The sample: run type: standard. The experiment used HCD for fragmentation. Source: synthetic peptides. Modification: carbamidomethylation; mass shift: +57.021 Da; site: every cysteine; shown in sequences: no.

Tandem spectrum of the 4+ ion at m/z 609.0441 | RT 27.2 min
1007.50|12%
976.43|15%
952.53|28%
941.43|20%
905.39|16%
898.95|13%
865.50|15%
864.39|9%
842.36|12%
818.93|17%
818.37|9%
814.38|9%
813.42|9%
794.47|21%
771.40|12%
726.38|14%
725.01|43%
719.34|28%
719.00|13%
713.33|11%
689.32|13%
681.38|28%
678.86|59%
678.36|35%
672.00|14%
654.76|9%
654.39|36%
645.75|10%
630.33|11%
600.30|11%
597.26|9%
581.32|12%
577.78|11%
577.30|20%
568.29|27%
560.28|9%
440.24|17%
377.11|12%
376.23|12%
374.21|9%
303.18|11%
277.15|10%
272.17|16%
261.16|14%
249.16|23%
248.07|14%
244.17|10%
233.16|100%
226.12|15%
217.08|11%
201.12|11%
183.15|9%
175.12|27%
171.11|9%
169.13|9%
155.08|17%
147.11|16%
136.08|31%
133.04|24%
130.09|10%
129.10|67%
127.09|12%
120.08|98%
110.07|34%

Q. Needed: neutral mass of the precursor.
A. It is 2432.147 Da, since (m/z − 1.00728) × 4 gives that value.

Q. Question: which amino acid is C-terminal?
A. R, arginine.

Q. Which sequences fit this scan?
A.
1. FICSECGKAFSGHSALLQHQR (prob. 0.99)

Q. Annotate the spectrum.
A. 110.07 [immonium H] | 120.08 [immonium F] | 133.04 [immonium C(cam)] | 175.12 [y1] | 233.16 [a2] | 261.16 [b2] | 303.18 [y2] | 377.11 [internal CSE] | 440.24 [y3] | 568.29 [y4] | 681.38 [y5] | 725.01 [y19^3] | 726.38 [y13^2] | 794.47 [y6] | 818.93 [y15^2] | 865.50 [y7] | 898.95 [y16^2] | 952.53 [y8]

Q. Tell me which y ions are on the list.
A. y1, y2, y3, y4, y5, y6, y7, y8, y13, y15, y16 and y19.

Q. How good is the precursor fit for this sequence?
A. The m/z calculates to 609.0442, so the error is -0.2 ppm.

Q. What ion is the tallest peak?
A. The signal at m/z 233.16 is annotated a2: the first 2 residues (FI), charge 1+, minus CO.

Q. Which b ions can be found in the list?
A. b2.